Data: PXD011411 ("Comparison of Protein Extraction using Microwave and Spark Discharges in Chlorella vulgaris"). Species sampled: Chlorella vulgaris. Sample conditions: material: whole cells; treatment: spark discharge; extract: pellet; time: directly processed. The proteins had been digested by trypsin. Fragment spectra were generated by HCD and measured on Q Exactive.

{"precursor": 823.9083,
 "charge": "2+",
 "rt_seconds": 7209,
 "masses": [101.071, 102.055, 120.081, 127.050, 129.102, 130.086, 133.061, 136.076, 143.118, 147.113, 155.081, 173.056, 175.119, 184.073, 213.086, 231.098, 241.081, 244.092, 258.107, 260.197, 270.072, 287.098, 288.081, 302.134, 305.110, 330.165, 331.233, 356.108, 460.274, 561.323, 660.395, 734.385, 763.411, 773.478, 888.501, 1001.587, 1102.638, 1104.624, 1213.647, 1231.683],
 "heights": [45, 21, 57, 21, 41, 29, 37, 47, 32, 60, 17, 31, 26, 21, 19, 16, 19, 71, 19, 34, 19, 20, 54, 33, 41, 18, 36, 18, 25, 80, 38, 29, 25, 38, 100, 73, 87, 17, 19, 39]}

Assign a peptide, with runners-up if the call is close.
GDDQETLDLVTEAIK, probability 99%

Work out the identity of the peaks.
- 101.071: imm Q
- 102.055: imm E
- 129.102: y1-H2O+
- 130.086: y1-NH3+
- 147.113: y1+
- 173.056: b2+
- 213.086: int. ET-H2O
- 231.098: int. ET
- 244.092: int. DQ
- 258.107: int. QE
- 260.197: y2+
- 270.072: b3-H2O+
- 288.081: b3+
- 302.134: int. TEA
- 330.165: int. TLD
- 331.233: y3+
- 460.274: y4+
- 561.323: y5+
- 660.395: y6+
- 773.478: y7+
- 888.501: y8+
- 1001.587: y9+
- 1102.638: y10+
- 1231.683: y11+

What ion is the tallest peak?
Ion y8+ is the peak at m/z 888.501: the last 8 residues (DLVTEAIK), charge 1+.

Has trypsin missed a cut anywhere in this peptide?
No, none.

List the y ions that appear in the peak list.
y1, y2, y3, y4, y5, y6, y7, y8, y9, y10 and y11.

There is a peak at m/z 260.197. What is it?
Assignment for m/z 260.197: y2+, i.e. the last 2 residues (IK), charge 1+.